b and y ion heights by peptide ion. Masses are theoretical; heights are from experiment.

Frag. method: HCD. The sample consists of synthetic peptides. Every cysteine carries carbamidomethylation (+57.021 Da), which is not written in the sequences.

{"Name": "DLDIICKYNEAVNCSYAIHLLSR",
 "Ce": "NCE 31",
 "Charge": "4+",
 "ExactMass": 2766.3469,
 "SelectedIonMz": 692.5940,
 "ms2": [[344.1452,100,"b3"],[229.1183,55,"b2"],[667.3377,49,"y11^2"],[625.3780,41,"y5"],[771.0489,36,"y19^3"],[847.0859,35,"y21^3"],[733.3542,34,"y18^3"],[716.8719,26,"y12^2"],[610.3162,24,"y10^2"],[1059.5946,24,"y9"],[457.2293,23,"b4"],[738.4621,22,"y6"],[752.3904,20,"y13^2"],[955.4649,18,"y16^2"],[488.3191,17,"y4"],[375.2350,17,"y3"],[972.5625,17,"y8"],[808.7436,14,"y20^3"],[530.3009,13,"y9^2"],[570.3134,12,"b5"],[313.1927,12,"y5^2"],[873.9332,10,"y15^2"],[262.1510,9,"y2"],[486.7849,9,"y8^2"],[1219.6252,9,"y10"],[1333.6681,9,"y11"],[632.7975,9,"b10^2"],[680.0107,8,"y17^3"],[816.9117,7,"y14^2"],[1019.5124,7,"y17^2"],[369.7347,6,"y6^2"],[405.2532,6,"y7^2"],[175.1190,6,"y1"],[1099.5277,5,"y18^2"],[1021.5023,4,"b8"],[478.2504,3,"y12^3"]]}

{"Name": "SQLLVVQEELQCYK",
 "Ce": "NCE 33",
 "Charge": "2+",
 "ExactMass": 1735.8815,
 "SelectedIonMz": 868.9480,
 "ms2": [[216.0979,100,"b2"],[329.1819,80,"b3"],[1196.5616,35,"y9"],[470.2068,31,"y3"],[442.2660,22,"b4"],[1295.6300,18,"y10"],[1097.4932,16,"y8"],[711.3494,14,"y5"],[598.2654,12,"y4"],[840.3920,12,"y6"],[969.4346,12,"y7"],[147.1128,10,"y1"],[541.3344,10,"b5"],[310.1761,8,"y2"],[1408.7141,6,"y11"],[1139.6306,3,"b10"]]}

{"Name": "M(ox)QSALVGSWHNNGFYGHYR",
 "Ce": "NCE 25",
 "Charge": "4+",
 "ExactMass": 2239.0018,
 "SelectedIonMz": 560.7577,
 "ms2": [[797.8503,100,"y13^2"],[847.3846,58,"y14^2"],[565.2588,41,"y14^3"],[276.1013,37,"b2"],[695.3260,37,"y5"],[532.2360,34,"y13^3"],[655.6432,32,"y17^3"],[632.7839,27,"y10^2"],[626.6325,26,"y16^3"],[602.9535,25,"y15^3"],[532.2626,22,"y4"],[547.2545,18,"b5"],[557.2609,18,"b10^2"],[699.8146,18,"b13^2"],[348.1666,17,"y5^2"],[422.1917,15,"y10^3"],[903.9266,12,"y15^2"],[475.2412,12,"y3"],[564.2545,11,"y9^2"],[363.1333,10,"b3"],[238.1242,9,"y3^2"],[725.8236,9,"y11^2"],[769.3396,9,"y12^2"],[434.1704,8,"b4"],[266.6350,8,"y4^2"],[773.3488,8,"b14^2"],[513.2288,7,"y12^3"],[338.1823,7,"y2"],[646.3229,6,"b6"],[175.1190,5,"y1"],[1127.5017,5,"y9"],[842.3944,4,"y6"],[484.2182,4,"y11^3"],[614.2824,4,"b11^2"],[899.4158,4,"y7"],[703.3444,4,"b7"],[698.3294,3,"y18^3"],[939.4451,3,"y16^2"],[790.3763,3,"b8"],[507.2330,2,"y8^2"],[421.7008,2,"y6^2"],[671.3038,2,"b12^2"]]}

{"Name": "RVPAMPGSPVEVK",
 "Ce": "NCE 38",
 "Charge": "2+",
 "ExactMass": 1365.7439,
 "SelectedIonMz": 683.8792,
 "ms2": [[555.3072,100,"b5"],[796.4134,100,"b8"],[147.1128,79,"y1"],[1121.5771,78,"b11"],[246.1812,56,"y2"],[992.5346,26,"b10"],[709.3814,21,"b7"],[812.4512,16,"y8"],[571.3450,16,"y5"],[398.7104,16,"b8^2"],[256.1768,14,"b2"],[375.2238,13,"y3"],[355.1943,13,"b7^2"],[424.2667,12,"b4"],[447.2367,7,"b9^2"],[1220.6456,7,"b12"],[496.7709,4,"b10^2"],[1111.5817,4,"y11"],[893.4662,4,"b9"],[326.6836,3,"b6^2"],[715.3985,2,"y7"],[943.4918,2,"y9"],[658.3770,2,"y6"],[561.2922,1,"b11^2"]]}